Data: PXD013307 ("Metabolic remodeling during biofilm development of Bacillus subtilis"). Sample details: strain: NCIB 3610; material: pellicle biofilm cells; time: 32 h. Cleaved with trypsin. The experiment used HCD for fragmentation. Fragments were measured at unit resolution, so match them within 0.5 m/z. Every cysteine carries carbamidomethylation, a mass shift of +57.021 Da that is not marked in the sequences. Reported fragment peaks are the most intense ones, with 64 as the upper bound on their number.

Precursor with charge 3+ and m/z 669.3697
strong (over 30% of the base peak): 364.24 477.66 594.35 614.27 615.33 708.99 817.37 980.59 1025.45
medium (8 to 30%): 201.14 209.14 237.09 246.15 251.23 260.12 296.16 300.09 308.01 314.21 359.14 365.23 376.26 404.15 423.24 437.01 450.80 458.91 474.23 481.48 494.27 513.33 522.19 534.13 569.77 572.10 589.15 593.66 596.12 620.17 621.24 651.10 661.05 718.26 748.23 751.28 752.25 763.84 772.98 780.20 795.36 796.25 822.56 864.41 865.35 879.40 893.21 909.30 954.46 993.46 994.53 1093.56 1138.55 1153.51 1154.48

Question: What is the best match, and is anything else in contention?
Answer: LIHVQDGHLEIHPIAGTR
Estimated probability: 99%

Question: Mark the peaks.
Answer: b2-H2O = 209.14 | b5²⁺ = 296.16 | b3 = 364.24 | y4 = 404.15 | b8²⁺ = 450.80 | y16³⁺ = 594.35 | y6 = 614.27 | y6 isotope = 615.33 | y12²⁺ = 651.10 | y7 = 751.28 | y8 = 864.41 | y9 = 993.46

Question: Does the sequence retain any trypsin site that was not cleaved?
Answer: There are none.

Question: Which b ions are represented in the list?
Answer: b3, b5 and b8.

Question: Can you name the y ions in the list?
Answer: y4, y6, y7, y8, y9, y12 and y16.